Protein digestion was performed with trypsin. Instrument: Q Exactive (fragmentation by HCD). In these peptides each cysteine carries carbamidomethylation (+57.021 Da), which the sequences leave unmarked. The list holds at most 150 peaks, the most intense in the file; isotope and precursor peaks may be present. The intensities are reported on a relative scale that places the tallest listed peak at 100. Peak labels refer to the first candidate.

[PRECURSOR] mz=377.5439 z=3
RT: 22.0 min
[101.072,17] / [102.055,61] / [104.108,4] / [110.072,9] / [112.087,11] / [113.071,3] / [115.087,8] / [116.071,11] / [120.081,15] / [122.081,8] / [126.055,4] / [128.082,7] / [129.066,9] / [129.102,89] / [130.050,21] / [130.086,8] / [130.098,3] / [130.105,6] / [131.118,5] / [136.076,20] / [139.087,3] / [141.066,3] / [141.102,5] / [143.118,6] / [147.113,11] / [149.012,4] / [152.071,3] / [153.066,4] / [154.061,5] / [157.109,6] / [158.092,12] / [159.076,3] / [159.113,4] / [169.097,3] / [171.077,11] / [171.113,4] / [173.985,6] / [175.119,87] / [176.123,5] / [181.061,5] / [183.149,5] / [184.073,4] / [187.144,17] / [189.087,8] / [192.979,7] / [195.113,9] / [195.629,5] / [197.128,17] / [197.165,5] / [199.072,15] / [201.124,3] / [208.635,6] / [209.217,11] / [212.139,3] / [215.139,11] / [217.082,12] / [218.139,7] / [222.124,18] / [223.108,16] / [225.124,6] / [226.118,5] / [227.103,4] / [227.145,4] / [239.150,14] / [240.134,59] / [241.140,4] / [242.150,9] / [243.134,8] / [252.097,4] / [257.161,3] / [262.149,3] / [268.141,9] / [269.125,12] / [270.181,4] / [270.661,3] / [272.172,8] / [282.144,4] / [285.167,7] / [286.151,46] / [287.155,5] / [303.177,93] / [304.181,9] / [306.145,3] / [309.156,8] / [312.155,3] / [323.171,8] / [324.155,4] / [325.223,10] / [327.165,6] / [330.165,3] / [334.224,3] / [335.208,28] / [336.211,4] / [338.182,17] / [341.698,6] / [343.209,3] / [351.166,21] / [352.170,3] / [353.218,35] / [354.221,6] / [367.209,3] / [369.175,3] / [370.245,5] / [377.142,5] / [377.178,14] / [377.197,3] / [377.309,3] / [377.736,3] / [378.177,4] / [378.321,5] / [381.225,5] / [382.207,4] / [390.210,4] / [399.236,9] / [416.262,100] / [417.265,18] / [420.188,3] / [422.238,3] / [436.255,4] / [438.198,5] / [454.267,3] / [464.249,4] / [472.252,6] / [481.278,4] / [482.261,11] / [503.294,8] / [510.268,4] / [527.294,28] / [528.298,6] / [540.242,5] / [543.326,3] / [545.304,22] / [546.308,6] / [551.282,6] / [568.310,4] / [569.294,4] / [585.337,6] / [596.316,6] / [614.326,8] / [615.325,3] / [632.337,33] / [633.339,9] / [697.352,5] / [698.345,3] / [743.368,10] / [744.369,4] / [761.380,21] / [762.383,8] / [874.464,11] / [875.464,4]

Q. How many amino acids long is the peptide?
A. Peptide length = 9 residues.

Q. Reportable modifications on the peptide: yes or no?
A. No modification to report.

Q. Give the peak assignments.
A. 416.262 y3 | 303.177 y2 | 175.119 y1 | 102.055 E immonium | 240.134 b2-NH3 | 286.151 y2-NH3 | 353.218 b3-NH3 | 632.337 y5 | 527.294 y4-H2O | 545.304 y4 | 761.380 y6 | 417.265 y3 iso1 | 101.072 a1 | 199.072 internal ES-H2O | 120.081 b2-H2O 2+ | 239.150 b2-H2O | 158.092 y1-NH3 | 217.082 internal ES | 215.139 internal IE-CO | 482.261 b4-NH3 | 112.087 R-NH3 immonium | 874.464 y7 | 743.368 y6-H2O | 399.236 y3-NH3 | 633.339 y5 iso1 | 242.150 internal LQ | 304.181 y2 iso1 | 762.383 y6 iso1 | 243.134 internal IE | 614.326 y5-H2O | 189.087 internal ES-CO | 285.167 y2-H2O | 208.635 y3 2+ | 354.221 b3-NH3 iso1 | 528.298 y4-H2O iso1 | 157.109 y1-H2O | 225.124 internal IE-H2O | 546.308 y4 iso1 | 697.352 b6-H2O | 287.155 y2-NH3 iso1 | 176.123 y1 iso1 | 370.245 b3 | 569.294 b5-NH3 | 481.278 b4-H2O | 241.140 b2-NH3 iso1 | 568.310 b5-H2O | 744.369 y6-H2O iso1 | 875.464 y7 iso1 | 257.161 b2 | 312.155 internal IES-H2O | 615.325 y5-H2O iso1 | 330.165 internal IES

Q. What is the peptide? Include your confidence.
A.
1. QKIESELQR (prob. 99%)